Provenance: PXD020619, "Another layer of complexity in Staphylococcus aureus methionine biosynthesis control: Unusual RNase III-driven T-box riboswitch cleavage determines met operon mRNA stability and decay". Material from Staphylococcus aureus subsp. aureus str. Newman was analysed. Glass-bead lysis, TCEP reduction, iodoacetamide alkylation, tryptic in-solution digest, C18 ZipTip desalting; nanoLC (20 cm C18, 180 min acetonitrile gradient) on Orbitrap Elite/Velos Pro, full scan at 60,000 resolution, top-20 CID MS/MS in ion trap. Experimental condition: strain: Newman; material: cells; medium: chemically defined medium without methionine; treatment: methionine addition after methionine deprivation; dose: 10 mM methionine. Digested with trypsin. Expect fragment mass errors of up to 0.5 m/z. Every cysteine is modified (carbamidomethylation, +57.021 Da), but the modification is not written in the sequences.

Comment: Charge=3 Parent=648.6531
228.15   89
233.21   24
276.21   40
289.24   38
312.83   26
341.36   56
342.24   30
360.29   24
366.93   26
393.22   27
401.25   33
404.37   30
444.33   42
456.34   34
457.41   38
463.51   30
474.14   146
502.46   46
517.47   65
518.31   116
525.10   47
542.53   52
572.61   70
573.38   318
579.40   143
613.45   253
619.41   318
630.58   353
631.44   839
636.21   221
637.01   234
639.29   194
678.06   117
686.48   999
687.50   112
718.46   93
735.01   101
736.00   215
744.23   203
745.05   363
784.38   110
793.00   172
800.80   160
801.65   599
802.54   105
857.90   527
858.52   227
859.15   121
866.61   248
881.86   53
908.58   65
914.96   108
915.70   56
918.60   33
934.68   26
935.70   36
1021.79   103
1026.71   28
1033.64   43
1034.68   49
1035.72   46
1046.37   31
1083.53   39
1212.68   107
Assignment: (+26.02)-ADFNVPLKDGEITNDNR
Confidence: 0.80
Other candidates: n/a
Precursor neutral mass: 1942.937 Da
Peak identities:
228.15   89 <?>
233.21   24 <?>
276.21   40 <?>
289.24   38 <y2>
312.83   26 <?>
341.36   56 <?>
342.24   30 <?>
360.29   24 <b3>
366.93   26 <y6++>
393.22   27 <?>
401.25   33 <?>
404.37   30 <y3>
444.33   42 <?>
456.34   34 <?>
457.41   38 <?>
463.51   30 <?>
474.14   146 <b4>
502.46   46 <?>
517.47   65 <y9++>
518.31   116 <y4>
525.10   47 <?>
542.53   52 <b10++>
572.61   70 <?>
573.38   318 <b5>
579.40   143 <?>
613.45   253 <?>
619.41   318 <y5>
630.58   353 <?>
631.44   839 <?>
636.21   221 <?>
637.01   234 <?>
639.29   194 <?>
678.06   117 <?>
686.48   999 <y12++>
687.50   112 <?>
718.46   93 <?>
735.01   101 <?>
736.00   215 <y13++>
744.23   203 <?>
745.05   363 <?>
784.38   110 <?>
793.00   172 <y14++>
800.80   160 <?>
801.65   599 <?>
802.54   105 <?>
857.90   527 <?>
858.52   227 <?>
859.15   121 <?>
866.61   248 <y15++>
881.86   53 <?>
908.58   65 <?>
914.96   108 <?>
915.70   56 <?>
918.60   33 <y8>
934.68   26 <?>
935.70   36 <?>
1021.79   103 <?>
1026.71   28 <b9>
1033.64   43 <y9>
1034.68   49 <?>
1035.72   46 <?>
1046.37   31 <?>
1083.53   39 <b10>
1212.68   107 <b11>